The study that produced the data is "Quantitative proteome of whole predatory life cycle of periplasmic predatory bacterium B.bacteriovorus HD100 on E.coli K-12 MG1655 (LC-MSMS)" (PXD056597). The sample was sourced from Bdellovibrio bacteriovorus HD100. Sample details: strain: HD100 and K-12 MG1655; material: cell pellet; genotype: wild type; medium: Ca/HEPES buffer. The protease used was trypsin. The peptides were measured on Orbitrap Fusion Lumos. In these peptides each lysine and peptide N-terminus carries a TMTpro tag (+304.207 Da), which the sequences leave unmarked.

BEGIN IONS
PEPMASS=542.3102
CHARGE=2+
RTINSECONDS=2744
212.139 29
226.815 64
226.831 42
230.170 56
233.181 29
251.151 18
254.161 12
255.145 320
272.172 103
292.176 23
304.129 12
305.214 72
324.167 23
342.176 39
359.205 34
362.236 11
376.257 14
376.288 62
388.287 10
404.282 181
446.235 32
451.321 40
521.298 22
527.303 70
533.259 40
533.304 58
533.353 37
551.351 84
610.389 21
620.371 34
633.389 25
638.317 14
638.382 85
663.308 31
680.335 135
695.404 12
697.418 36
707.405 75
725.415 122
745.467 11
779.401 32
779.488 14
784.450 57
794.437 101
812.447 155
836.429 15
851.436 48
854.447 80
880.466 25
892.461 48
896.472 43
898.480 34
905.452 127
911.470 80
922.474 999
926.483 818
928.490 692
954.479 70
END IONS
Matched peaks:
ion	m/z
y2	272.172
y3	359.205
y4	446.235
y6	680.335
b1	404.282
b2	551.351
b3	638.382
b4	725.415
b5	812.447
y2-H2O	254.161
y2-NH3	255.145
y3-NH3	342.176
y6-NH3	663.308
b3-H2O	620.371
b4-H2O	707.405
b5-H2O	794.437
a1	376.288
a3	610.389
a4	697.418
a5	784.450
precursor-H2O++	533.304
intact tag	305.214
Peptide candidates: {"VFSSSPR": "99%"}
Mods: only the fixed ones | Precursor mass error: +1.2 ppm | Share of listed intensity explained: 33% | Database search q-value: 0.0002 | Source protein: Hydroxymethylbilane synthase (hemC, Q6MHU0) | Position in protein: 123-129 | Taxon: Bdellovibrio bacteriovorus | Neutral mass: 1082.606 Da | Residues whose order the peaks leave open: P6-R7